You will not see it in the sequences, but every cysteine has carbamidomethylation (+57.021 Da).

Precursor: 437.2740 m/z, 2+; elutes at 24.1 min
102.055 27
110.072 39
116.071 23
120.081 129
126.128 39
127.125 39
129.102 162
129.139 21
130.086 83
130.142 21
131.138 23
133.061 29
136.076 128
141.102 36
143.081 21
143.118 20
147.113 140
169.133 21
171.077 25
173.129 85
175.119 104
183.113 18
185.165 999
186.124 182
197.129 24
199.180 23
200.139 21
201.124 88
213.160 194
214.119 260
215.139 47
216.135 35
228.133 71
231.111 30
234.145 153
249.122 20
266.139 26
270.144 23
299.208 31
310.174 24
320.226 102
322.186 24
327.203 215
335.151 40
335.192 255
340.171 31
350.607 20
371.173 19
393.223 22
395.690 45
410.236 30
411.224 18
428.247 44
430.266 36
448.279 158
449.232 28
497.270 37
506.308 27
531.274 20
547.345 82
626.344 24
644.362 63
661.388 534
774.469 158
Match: VINVLTSK
Est. probability: 99%
PTMs: none; Calculated mass: 872.5331 Da; Explained intensity: 72%; Bond coverage: 7 of 7; Neutral mass: 872.533 Da; Order taken from the database: none
Peak assignments:
mz,ion
147.11,y(1)
234.15,y(2)
335.19,y(3)
448.28,y(4)
547.35,y(5)
661.39,y(6)
774.47,y(7)
213.16,b(2)
327.20,b(3)
129.10,y(1)-H2O
130.09,y(1)-NH3
216.14,y(2)-H2O
430.27,y(4)-H2O
644.36,y(6)-NH3
310.17,b(3)-NH3
185.17,a(2)
299.21,a(3)
186.12,int. NV-CO
197.13,int. LT-H2O
200.14,int. IN-CO
214.12,int. NV
215.14,int. LT
228.13,int. IN
428.25,int. NVLT

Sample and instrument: The protease here was trypsin. MS2 spectra: HCD, acquired on Q Exactive HF.